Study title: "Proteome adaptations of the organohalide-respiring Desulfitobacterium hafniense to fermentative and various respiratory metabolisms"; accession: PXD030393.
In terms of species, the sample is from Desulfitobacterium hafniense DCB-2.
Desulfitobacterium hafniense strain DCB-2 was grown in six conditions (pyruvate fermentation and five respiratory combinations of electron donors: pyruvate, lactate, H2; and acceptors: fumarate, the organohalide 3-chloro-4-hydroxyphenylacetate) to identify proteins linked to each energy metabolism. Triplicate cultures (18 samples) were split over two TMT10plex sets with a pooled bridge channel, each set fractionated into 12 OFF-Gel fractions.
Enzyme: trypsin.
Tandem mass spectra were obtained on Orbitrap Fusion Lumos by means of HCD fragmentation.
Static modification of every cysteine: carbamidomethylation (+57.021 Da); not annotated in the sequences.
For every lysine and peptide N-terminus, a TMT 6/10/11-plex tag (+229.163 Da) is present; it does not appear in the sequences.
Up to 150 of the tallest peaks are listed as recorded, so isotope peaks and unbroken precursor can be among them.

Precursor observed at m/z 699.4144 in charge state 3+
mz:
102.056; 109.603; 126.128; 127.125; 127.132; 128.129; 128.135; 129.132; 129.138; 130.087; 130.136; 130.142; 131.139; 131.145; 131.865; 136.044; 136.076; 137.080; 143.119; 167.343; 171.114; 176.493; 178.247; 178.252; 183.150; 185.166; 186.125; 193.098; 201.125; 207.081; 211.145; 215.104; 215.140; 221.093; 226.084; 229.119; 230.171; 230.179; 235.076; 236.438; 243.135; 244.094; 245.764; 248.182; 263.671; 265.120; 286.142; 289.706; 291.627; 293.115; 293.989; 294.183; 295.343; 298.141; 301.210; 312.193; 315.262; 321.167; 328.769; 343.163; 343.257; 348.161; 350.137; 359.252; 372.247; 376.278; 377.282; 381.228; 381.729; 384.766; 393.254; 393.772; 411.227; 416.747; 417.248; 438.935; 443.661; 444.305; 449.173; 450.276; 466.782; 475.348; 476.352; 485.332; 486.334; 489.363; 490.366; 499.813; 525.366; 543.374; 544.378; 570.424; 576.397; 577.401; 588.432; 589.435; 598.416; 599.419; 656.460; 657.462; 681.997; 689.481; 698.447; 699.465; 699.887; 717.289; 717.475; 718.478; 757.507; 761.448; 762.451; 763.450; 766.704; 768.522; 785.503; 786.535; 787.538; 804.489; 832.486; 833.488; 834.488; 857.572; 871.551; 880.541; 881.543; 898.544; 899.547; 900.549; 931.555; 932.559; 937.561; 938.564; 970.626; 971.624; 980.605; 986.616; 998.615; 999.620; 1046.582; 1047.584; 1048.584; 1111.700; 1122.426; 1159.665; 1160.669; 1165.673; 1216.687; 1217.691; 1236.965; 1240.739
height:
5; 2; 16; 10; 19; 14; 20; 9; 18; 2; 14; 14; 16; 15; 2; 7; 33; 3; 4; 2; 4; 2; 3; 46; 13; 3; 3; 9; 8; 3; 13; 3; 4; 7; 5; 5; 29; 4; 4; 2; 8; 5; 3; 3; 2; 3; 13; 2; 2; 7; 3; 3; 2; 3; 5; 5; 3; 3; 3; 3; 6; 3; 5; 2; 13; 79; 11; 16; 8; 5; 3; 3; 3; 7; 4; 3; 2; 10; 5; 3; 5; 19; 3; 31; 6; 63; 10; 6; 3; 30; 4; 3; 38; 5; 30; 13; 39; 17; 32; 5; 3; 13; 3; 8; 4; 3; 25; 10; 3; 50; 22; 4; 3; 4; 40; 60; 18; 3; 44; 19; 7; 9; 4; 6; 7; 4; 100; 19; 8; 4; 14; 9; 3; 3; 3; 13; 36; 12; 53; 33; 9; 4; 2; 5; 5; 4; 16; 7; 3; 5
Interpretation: AALLM[Dioxidation]AVDLGYEVIK 0.90
Monoisotopic mass: 2095.2005 Da; Explained intensity: 54%; Bonds covered: 14 of 14; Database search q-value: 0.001; Precursor neutral mass: 2095.221 Da; Stretches of unproven order: none
Peak assignments:
| m/z | ion |
|---|---|
| 102.056 | E immonium |
| 126.128 | tag reporter |
| 127.125 | tag reporter |
| 127.132 | tag reporter |
| 128.129 | tag reporter |
| 128.135 | tag reporter |
| 129.132 | tag reporter |
| 129.138 | tag reporter |
| 130.136 | tag reporter |
| 130.142 | tag reporter |
| 131.139 | tag reporter |
| 131.145 | tag reporter |
| 136.076 | Y immonium |
| 137.080 | Y immonium isotope |
| 230.171 | cleaved tag |
| 286.142 | int AVD |
| 301.210 | b1+ |
| 348.161 | int LM[Dioxidation]A |
| 350.137 | int GYE |
| 359.252 | y1-NH3+ |
| 372.247 | b2+ |
| 376.278 | y1+ |
| 377.282 | y1+ isotope |
| 449.173 | int M[Dioxidation]AVD |
| 485.332 | b3+ |
| 486.334 | b3+ isotope |
| 489.363 | y2+ |
| 490.366 | y2+ isotope |
| 570.424 | y3-H2O+ |
| 588.432 | y3+ |
| 589.435 | y3+ isotope |
| 598.416 | b4+ |
| 599.419 | b4+ isotope |
| 699.465 | y4-H2O+ |
| 717.475 | y4+ |
| 718.478 | y4+ isotope |
| 761.448 | b5+ |
| 762.451 | b5+ isotope |
| 763.450 | b5+ 2nd isotope |
| 804.489 | a6+ |
| 832.486 | b6+ |
| 833.488 | b6+ isotope |
| 834.488 | b6+ 2nd isotope |
| 880.541 | y5+ |
| 881.543 | y5+ isotope |
| 931.555 | b7+ |
| 932.559 | b7+ isotope |
| 937.561 | y6+ |
| 938.564 | y6+ isotope |
| 1046.582 | b8+ |
| 1047.584 | b8+ isotope |
| 1048.584 | b8+ 2nd isotope |
| 1159.665 | b9+ |
| 1160.669 | b9+ isotope |
| 1165.673 | y8+ |
| 1216.687 | b10+ |
| 1217.691 | b10+ isotope |